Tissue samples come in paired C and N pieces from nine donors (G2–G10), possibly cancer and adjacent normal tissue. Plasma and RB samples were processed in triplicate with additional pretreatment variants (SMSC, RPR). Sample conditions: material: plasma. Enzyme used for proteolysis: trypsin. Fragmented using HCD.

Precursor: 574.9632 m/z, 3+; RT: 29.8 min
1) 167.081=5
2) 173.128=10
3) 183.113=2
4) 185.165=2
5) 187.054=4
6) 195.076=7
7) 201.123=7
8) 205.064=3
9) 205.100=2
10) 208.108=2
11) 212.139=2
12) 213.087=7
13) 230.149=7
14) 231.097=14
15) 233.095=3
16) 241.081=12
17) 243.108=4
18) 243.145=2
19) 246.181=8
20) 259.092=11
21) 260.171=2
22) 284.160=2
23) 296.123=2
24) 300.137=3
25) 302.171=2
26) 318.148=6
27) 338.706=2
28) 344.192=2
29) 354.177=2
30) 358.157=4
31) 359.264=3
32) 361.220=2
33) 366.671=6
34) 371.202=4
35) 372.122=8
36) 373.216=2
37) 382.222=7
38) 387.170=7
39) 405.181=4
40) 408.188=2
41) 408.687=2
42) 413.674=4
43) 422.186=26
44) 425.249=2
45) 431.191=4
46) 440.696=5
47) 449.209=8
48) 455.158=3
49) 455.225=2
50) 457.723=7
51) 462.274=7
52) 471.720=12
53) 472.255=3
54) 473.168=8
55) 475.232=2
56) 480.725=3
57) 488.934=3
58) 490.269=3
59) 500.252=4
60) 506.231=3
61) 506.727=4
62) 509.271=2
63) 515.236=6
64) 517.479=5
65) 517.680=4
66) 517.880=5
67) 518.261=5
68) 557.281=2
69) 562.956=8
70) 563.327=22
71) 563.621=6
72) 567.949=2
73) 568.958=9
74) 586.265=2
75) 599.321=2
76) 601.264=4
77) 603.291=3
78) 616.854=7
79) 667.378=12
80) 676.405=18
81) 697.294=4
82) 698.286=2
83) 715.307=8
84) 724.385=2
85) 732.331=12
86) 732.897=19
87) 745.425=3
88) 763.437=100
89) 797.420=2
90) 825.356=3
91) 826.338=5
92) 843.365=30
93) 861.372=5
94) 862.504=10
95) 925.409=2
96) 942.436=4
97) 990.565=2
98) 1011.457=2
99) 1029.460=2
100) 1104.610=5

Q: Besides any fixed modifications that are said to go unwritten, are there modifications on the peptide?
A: No modifications to list.

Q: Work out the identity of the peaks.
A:
y2	246.181
y3	359.264
y4	462.274
y5	563.327
y6	676.405
y6^2	338.706
y7	763.437
y7^2	382.222
y8	862.504
y9	990.565
y10	1104.610
y11^2	616.854
y12^2	667.378
y13^2	732.897
y13^3	488.934
y14^2	797.420
b2	259.092
b7	861.372
b7^2	431.191
b8^2	480.725
y7-H2O	745.425
y7-H2O^2	373.216
y13-NH3^2	724.385
b2-H2O	241.081
b3-H2O	372.122
b4-H2O	473.168
b5-H2O	601.264
b6-H2O	715.307
b6-H2O^2	358.157
b7-H2O	843.365
b7-H2O^2	422.186
b8-H2O	942.436
b8-H2O^2	471.720
b9-H2O	1029.460
b9-H2O^2	515.236
a2	231.097
prec-H2O^3	568.958
internal SL-CO	173.128
internal SL-H2O	183.113
internal TC-H2O	187.054
internal SL	201.123
internal TC	205.064
internal MT-CO	205.100
internal TK-H2O	212.139
internal TK	230.149
internal MT	233.095
internal NQ	243.108
internal KN	243.145
internal SLT-H2O	284.160
internal LTC-H2O	300.137
internal SLT	302.171
internal LTC	318.148
internal TKN	344.192
internal KNQ	371.202
internal SLTC	405.181
internal MTKN	475.232

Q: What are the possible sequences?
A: EEMTKNQVSLTCLVK
Confidence: almost certain